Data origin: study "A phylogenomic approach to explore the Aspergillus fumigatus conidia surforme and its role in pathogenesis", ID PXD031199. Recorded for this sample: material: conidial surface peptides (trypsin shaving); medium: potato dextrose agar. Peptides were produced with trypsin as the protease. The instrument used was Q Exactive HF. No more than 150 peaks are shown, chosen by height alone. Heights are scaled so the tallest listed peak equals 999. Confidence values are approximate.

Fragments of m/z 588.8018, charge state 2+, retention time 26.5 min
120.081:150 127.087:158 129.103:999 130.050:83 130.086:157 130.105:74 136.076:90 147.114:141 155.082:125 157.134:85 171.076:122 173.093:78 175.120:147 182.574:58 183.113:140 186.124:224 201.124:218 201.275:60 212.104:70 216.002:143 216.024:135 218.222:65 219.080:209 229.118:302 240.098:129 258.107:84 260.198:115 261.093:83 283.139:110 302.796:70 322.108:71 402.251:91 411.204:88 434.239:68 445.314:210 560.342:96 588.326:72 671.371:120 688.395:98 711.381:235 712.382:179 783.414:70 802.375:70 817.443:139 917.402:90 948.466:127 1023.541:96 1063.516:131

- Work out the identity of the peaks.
  129.103 y(1)-H2O, 130.086 y(1)-NH3, 130.105 y(1)-H2O isotope, 147.114 y(1), 201.124 a(2), 229.118 b(2), 260.198 y(2), 445.314 y(4), 560.342 y(5), 671.371 y(6)-NH3, 688.395 y(6), 817.443 y(7), 917.402 b(8), 1063.516 y(9)

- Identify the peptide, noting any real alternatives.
  IDMEQDGKIK
Match confidence: 99%

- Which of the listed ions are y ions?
  y1, y2, y4, y5, y6, y7 and y9.